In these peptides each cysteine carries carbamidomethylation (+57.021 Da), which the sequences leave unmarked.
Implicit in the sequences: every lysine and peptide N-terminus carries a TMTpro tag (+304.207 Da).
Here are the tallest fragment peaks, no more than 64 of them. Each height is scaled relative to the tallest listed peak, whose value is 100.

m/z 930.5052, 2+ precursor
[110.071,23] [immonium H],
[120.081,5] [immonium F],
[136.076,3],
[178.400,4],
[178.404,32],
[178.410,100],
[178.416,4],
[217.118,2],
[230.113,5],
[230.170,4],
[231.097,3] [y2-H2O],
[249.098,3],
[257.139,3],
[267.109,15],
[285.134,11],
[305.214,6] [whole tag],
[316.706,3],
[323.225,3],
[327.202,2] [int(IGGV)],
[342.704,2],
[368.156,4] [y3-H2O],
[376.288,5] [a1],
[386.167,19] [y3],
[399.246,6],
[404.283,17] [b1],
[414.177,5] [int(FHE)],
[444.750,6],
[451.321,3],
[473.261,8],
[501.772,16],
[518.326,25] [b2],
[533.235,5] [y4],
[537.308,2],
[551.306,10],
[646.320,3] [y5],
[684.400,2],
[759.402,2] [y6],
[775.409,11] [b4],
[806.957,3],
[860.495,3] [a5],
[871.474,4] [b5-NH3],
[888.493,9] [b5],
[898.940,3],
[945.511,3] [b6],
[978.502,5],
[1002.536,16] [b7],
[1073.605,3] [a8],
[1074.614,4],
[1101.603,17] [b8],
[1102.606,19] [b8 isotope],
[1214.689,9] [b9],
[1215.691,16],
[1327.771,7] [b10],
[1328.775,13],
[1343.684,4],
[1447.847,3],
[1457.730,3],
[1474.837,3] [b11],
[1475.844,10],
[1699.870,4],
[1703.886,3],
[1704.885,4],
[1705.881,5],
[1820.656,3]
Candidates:
* VNPCIGGVILFHET (very high, 99%)
Elemental formula: C78[13C]7H135N19[15N]2O23S | Precursor error: +1.2 ppm | Matched intensity: 41% | Precursor neutral mass: 1858.996 Da | Specificity: one end was not made by the enzyme | Residues the ladder does not order: P3-C4, H12-T14

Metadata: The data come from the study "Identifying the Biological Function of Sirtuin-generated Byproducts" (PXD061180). Species: Homo sapiens. Sample details: strain: HCT116; material: cell lysate; extract: soluble fraction after 48-58 °C heat gradient; multiplexed treatments: water control, O-acetyl-ADP-ribose, ADP-ribose, nicotinamide, NAD, AMP (1 mM each). The protease here was trypsin. Fragmentation by HCD; spectra measured on Orbitrap Fusion Lumos.